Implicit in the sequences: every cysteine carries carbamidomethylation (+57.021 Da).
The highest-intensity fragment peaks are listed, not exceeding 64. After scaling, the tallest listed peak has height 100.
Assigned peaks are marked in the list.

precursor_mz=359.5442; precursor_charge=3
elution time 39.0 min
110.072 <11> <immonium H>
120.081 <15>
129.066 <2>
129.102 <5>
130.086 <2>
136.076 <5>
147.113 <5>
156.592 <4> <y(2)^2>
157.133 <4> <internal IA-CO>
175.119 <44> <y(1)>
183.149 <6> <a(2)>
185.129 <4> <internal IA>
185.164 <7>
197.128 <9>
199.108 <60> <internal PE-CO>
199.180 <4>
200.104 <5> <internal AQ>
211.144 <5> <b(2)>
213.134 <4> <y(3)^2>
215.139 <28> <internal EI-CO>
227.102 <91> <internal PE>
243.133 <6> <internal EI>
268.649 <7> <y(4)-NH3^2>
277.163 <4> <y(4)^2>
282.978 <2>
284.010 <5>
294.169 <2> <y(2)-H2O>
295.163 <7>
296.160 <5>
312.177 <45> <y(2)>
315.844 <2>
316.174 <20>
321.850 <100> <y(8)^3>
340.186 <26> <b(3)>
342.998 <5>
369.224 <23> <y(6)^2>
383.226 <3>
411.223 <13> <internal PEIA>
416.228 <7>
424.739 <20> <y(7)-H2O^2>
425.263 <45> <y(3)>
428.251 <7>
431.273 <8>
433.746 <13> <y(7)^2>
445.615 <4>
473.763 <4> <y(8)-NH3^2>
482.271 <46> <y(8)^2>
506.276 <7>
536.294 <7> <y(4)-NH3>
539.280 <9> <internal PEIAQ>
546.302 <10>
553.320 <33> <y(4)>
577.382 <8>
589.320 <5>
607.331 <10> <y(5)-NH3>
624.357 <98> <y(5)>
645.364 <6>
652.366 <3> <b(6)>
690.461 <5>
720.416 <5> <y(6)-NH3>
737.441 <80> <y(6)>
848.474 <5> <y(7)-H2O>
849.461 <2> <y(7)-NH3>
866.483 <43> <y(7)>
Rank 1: IPEIAQLHR - almost certain
Mass error: -2.8 ppm
Intensity explained: 84%
Cleavages seen: 8 of 8
Source protein: Pleckstrin homology domain-containing family G member 5 (PLEKHG5, O94827)
Location: 387-395
Protein's organism: Homo sapiens
Neutral mass: 1075.611 Da

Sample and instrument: The biological material was derived from Homo sapiens. Precursors were fragmented using HCD.